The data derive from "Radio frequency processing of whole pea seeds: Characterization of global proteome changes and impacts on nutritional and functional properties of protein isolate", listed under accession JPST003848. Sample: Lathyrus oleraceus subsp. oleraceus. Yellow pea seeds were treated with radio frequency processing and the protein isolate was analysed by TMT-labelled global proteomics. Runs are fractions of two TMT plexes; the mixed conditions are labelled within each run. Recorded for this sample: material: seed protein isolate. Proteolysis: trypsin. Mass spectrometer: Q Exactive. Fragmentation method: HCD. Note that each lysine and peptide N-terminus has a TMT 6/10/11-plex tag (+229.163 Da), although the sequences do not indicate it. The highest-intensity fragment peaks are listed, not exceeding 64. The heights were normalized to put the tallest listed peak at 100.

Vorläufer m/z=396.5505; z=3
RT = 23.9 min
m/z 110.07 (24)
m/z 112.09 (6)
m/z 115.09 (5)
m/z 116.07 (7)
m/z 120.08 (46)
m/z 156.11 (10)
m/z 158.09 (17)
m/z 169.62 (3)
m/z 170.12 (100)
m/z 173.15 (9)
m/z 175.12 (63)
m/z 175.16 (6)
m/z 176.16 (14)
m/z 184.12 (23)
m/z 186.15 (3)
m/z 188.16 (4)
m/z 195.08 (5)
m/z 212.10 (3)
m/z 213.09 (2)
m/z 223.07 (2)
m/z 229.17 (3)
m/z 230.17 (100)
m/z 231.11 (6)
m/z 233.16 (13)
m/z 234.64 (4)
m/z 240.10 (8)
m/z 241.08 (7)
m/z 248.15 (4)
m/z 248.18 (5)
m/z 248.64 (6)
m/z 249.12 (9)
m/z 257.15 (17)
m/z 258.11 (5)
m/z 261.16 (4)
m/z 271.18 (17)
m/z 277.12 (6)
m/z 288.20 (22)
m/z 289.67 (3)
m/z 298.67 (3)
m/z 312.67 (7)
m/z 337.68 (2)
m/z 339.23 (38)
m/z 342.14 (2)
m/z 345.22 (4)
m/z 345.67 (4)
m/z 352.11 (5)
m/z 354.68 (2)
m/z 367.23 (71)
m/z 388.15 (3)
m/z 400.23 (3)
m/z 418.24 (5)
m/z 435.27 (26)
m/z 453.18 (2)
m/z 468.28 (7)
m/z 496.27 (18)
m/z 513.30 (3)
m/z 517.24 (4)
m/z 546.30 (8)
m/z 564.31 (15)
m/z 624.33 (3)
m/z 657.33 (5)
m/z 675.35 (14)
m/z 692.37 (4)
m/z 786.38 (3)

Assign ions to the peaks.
[(175.12, "y1 +R"), (288.20, "y2 +L"), (435.27, "y3 +F"), (564.31, "y4 +E"), (692.37, "y5 +Q"), (367.23, "b1 +H"), (184.12, "b1 2+"), (496.27, "b2 +E"), (248.64, "b2 2+"), (624.33, "b3 +Q"), (312.67, "b3 2+"), (158.09, "y1-NH3"), (271.18, "y2-NH3"), (418.24, "y3-NH3"), (546.30, "y4-H2O"), (675.35, "y5-NH3"), (337.68, "y5-H2O 2+"), (339.23, "a1"), (468.28, "a2"), (233.16, "int FL-CO"), (240.10, "int EQ-H2O"), (249.12, "int EF-CO"), (258.11, "int EQ"), (261.16, "int FL"), (277.12, "int EF"), (110.07, "imm H"), (112.09, "imm R-NH3"), (120.08, "imm F"), (230.17, "tag ion")]

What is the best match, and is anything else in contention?
HEQEFLR
Estimated probability: 99%

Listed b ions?
b1, b2 and b3.